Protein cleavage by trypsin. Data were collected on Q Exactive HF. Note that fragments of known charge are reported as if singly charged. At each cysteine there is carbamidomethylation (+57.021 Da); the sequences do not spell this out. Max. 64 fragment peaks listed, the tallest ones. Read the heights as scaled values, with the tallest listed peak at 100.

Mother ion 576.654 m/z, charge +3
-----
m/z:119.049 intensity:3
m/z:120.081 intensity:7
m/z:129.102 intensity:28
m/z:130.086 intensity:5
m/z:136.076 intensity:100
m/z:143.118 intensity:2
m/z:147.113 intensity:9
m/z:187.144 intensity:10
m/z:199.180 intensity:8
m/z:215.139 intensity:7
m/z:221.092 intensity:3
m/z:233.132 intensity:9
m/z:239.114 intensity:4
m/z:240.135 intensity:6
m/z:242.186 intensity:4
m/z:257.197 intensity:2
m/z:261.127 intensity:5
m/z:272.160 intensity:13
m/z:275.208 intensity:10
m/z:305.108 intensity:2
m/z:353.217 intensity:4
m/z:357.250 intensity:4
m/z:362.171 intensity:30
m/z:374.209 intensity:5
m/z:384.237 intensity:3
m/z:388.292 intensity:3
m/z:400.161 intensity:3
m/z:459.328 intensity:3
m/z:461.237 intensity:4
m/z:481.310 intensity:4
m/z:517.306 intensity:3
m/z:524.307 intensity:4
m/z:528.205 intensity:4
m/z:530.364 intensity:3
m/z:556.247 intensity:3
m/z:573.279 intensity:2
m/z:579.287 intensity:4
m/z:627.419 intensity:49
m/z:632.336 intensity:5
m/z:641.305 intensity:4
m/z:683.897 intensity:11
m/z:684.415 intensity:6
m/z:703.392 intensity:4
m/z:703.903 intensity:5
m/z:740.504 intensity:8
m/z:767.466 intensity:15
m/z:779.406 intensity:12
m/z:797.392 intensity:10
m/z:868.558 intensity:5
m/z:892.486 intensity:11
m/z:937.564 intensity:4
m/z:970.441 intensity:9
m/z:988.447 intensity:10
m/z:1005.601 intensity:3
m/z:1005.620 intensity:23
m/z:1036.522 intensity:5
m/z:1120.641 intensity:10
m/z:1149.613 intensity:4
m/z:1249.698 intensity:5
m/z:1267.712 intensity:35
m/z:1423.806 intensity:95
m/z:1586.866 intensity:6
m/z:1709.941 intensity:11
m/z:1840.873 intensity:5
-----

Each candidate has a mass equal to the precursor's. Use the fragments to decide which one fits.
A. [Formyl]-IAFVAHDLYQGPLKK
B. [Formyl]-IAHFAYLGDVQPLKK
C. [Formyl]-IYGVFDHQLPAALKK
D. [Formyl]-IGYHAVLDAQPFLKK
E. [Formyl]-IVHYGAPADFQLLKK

Answer: C

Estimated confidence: highly likely, 85%
Assignments:
136.08 Y immonium
1423.81 y13
627.42 y6
1267.71 y11
362.17 b3
129.10 y1-H2O
1005.62 y9
683.90 y12^2+
988.45 b8
275.21 y2
1120.64 y10
970.44 b8-H2O
147.11 y1
740.50 y7
120.08 F immonium
1586.87 y14
240.14 int PAA
1249.70 y11-H2O
868.56 y8
130.09 y1-NH3
353.22 int LPAA
481.31 int PAALK
242.19 int LK
461.24 b4
388.29 y3
221.09 int YG
400.16 int FDH
530.36 y5
459.33 y4
257.20 y2-H2O